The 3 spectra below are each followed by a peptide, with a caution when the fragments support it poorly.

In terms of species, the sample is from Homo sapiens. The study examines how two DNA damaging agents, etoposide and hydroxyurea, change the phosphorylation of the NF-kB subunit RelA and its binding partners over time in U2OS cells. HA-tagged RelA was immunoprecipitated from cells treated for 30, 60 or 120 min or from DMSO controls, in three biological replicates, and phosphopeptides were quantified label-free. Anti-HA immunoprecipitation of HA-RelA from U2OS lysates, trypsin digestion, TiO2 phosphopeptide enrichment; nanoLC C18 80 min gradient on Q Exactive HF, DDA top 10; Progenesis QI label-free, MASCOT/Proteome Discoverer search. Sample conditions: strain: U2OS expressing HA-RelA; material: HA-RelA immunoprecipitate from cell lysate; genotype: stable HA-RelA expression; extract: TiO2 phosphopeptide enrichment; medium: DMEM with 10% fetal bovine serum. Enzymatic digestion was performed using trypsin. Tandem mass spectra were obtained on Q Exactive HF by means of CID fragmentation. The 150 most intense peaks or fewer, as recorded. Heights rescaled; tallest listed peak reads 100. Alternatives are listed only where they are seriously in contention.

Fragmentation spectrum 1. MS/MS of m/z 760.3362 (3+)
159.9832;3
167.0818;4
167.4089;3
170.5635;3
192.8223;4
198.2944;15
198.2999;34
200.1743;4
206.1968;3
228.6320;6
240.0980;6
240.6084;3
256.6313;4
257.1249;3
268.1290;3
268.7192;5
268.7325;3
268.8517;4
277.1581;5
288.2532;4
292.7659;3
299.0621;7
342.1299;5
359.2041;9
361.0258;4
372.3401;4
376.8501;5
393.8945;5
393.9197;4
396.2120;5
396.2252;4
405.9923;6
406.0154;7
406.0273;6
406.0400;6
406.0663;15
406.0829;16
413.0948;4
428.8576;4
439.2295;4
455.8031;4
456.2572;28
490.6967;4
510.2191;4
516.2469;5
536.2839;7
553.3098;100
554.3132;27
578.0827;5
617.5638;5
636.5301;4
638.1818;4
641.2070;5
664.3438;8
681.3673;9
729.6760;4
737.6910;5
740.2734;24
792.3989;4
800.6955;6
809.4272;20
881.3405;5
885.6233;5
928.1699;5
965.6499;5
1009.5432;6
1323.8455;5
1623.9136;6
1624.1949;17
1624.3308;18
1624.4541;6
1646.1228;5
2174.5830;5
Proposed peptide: DDS(+79.97)PDEVPSTFTVQQPPPSR (70%); or DDSPDEVPS(+79.97)TFTVQQPPPSR (10%); or DDSPDEVPST(+79.97)FTVQQPPPSR (5%)
Positional isomers that this scan does not fully resolve.
Precursor neutral mass: 2277.987 Da
Peaks accounted for for the leading candidate:
y5+: 553.31
y4+: 456.26
y5+ isotope: 554.31
b7-H3PO4+: 740.27
y7+: 809.43
y3+: 359.20
y6+: 681.37
y6-NH3+: 664.34
y5-NH3+: 536.28
y4++: 228.63
y9+: 1009.54
b6-H3PO4+: 641.21
internal PDE: 342.13
y5++: 277.16
y7-H2O++: 396.21
y4-NH3+: 439.23
y7-NH3+: 792.40
internal QQ: 257.12

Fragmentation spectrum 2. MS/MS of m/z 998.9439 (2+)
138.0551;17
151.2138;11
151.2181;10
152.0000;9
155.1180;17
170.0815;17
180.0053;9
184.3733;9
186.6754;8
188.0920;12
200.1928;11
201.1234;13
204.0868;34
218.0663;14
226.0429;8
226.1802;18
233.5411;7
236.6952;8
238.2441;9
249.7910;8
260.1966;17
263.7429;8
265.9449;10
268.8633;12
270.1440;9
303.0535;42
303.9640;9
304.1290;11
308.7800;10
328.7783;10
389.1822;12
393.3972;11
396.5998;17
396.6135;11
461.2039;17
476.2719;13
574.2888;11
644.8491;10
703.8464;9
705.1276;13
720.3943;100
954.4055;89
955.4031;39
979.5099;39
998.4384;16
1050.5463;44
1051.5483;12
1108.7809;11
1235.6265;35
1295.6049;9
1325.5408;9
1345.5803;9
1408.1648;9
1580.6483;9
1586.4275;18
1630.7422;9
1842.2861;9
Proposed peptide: LSSFS(+79.97)C(+57.02)GQASATPFTDIK (50%); or LSS(+79.97)FSC(+57.02)GQASATPFTDIK (40%)
Positional isomers that this scan does not fully resolve.
Precursor neutral mass: 1995.873 Da
Peaks accounted for for the leading candidate:
y6+: 720.39
y10+: 1050.55
y9+: 979.51
y12+: 1235.63
internal PFTD: 461.20
y2+: 260.20
y4+: 476.27
b2+: 201.12
y10+ isotope: 1051.55
internal PFTDI: 574.29
b3-H2O+: 270.14

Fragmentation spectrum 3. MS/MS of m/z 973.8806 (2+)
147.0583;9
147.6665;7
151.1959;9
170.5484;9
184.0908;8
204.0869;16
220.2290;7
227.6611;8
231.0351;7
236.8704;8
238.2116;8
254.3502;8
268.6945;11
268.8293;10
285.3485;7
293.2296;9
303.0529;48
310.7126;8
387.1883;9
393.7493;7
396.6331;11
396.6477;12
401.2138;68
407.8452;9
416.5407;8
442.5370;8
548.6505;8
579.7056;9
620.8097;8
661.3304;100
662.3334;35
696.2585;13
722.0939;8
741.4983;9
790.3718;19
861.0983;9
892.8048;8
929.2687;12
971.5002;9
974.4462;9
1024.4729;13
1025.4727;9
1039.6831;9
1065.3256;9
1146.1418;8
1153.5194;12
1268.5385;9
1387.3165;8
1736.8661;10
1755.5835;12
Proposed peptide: (-17.03)-QNAQS(+79.97)SDESFEPYPER (50%); or (-17.03)-QNAQSS(+79.97)DESFEPYPER (40%)
Positional isomers that this scan does not fully resolve.
Precursor neutral mass: 1945.747 Da
Peaks accounted for for the leading candidate:
y5+: 661.33
y3+: 401.21
y5+ isotope: 662.33
y6+: 790.37
b7-H3PO4+: 696.26
y8+: 1024.47
y9+: 1153.52
y10+: 1268.54
y8+ isotope: 1025.47